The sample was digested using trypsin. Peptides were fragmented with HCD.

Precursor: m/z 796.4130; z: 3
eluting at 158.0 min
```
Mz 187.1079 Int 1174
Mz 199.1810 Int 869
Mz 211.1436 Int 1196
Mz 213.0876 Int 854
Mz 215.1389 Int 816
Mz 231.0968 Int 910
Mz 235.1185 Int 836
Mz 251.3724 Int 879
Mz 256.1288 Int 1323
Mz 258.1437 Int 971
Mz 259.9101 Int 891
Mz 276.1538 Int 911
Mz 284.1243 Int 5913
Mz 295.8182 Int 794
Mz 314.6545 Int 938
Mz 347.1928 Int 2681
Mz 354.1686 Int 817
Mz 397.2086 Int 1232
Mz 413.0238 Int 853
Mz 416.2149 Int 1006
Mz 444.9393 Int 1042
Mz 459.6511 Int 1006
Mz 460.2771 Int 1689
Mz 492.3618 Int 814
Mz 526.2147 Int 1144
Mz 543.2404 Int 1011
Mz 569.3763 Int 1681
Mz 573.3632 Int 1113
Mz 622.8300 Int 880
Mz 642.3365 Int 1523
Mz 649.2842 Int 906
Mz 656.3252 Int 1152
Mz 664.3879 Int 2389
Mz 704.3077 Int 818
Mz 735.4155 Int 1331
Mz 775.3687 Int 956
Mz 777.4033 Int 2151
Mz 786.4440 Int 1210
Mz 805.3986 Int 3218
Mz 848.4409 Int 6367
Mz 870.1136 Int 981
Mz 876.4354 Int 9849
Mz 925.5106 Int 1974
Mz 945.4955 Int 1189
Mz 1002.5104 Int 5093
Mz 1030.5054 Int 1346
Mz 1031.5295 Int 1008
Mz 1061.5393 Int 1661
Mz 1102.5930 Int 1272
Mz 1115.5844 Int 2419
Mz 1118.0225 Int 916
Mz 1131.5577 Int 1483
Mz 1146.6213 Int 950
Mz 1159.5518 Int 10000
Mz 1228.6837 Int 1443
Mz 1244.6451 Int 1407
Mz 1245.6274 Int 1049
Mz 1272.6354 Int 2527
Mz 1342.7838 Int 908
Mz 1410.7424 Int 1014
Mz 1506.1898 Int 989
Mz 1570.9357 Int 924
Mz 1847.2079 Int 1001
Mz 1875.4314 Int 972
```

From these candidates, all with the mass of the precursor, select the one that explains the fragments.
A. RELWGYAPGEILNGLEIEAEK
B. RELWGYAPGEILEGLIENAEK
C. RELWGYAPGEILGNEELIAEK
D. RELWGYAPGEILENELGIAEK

C.

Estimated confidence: 0.99
What each peak is: y2-H2O 258.1437; y2 276.1538; PGE internal 284.1243; y3 347.1928; PGEI internal 397.2086; y4 460.2771; y5 573.3632; b5 642.3365; a6 777.4033; b6 805.3986; a7 848.4409; b7 876.4354; y8 945.4955; y9 1002.5104; b9 1030.5054; y10 1115.5844; a10 1131.5577; b10 1159.5518; y11 1228.6837; a11 1244.6451; b11 1272.6354
Probably mixed in: GITNLHVPNDIIIDASM(ox)PVVVR, 3+, precursor 797.10. Ions: y5 569.3763; b7 735.4155; b10 1061.5393; y10 1102.5930